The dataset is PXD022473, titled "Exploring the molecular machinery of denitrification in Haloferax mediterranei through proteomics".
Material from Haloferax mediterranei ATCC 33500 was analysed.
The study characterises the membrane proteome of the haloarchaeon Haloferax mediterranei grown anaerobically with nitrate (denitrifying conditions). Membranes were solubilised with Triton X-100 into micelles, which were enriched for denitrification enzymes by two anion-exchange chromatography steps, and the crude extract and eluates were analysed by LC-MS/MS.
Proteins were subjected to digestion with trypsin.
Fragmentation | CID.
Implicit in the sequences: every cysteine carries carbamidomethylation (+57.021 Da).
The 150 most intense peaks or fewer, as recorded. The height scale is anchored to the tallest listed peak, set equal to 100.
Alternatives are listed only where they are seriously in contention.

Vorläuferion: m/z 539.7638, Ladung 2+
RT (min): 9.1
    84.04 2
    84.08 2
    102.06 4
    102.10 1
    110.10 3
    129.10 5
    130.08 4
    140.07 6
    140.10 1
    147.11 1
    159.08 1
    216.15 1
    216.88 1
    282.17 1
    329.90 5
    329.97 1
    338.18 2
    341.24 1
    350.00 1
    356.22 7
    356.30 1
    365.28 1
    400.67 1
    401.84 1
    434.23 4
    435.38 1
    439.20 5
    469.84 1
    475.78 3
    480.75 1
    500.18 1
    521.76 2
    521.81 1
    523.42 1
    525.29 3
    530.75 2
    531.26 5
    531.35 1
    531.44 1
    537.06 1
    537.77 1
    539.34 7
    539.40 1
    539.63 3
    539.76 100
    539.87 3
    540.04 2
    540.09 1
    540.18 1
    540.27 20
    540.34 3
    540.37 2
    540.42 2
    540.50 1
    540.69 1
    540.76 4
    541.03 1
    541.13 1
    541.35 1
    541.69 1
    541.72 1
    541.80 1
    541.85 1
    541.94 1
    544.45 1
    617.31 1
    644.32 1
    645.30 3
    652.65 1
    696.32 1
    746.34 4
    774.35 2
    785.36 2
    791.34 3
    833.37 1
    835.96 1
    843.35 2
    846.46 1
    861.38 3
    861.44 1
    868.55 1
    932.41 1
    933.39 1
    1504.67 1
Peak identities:
84.04: E-H2O immonium
147.11: y1
434.23: y4
530.75: precursor-H2O++
531.26: precursor-NH3++
539.76: precursor++
617.31: a5
644.32: y6-H2O
645.30: b5
774.35: b6
861.38: b7
932.41: b8
Shortlist:
* MREVEESAK (probable)
Precursor mass error: +0.5 ppm; Intensity explained: 47%; Neutral mass: 1077.513 Da